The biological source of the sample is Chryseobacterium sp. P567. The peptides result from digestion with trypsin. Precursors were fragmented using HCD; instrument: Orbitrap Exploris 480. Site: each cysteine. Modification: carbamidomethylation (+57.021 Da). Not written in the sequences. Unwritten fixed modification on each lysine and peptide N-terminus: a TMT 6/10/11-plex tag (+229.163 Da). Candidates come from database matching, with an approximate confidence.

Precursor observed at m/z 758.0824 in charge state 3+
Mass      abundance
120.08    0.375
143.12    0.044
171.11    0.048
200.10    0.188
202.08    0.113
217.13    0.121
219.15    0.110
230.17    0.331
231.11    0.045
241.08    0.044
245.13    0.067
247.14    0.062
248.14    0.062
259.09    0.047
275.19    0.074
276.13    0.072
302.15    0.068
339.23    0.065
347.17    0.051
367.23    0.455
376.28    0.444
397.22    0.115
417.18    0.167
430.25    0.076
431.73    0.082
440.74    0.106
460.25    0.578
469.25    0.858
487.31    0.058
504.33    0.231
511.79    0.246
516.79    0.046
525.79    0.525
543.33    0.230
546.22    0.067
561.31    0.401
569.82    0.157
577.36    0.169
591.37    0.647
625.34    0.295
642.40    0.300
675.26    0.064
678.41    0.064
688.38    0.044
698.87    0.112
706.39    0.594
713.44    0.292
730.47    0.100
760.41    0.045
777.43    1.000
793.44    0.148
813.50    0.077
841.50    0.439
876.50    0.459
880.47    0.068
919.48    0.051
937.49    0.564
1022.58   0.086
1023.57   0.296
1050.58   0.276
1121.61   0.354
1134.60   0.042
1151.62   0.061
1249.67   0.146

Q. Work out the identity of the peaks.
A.
Imm-F 120.08
int. GL-28 143.12
int. GL 171.11
int. AQ 200.10
int. FV-28 219.15
whole tag 230.17
int. FV 247.14
int. QF-28 248.14
int. QF 276.13
a1 339.23
int. AQF 347.17
b1 367.23
y1 376.28
b5(2+) 397.22
b6-18(2+) 431.73
b6(2+) 440.74
b7-18(2+) 460.25
b7(2+) 469.25
y2-17 487.31
y2 504.33
b8-18(2+) 516.79
b8(2+) 525.79
b9(2+) 561.31
b3 577.36
y3 591.37
b10(2+) 625.34
b4 678.41
y4-18 688.38
b11(2+) 698.87
y4 706.39
y5-17 760.41
y5 777.43
b5 793.44
y6 876.50
b6 880.47
b7-18 919.48
b7 937.49
a8 1022.58
y7 1023.57
b8 1050.58
b9 1121.61
y8-17 1134.60
y8 1151.62
b10 1249.67

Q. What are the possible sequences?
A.
1. HPLTDSGLAQFVADSQK	very high

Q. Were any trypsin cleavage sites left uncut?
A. Zero.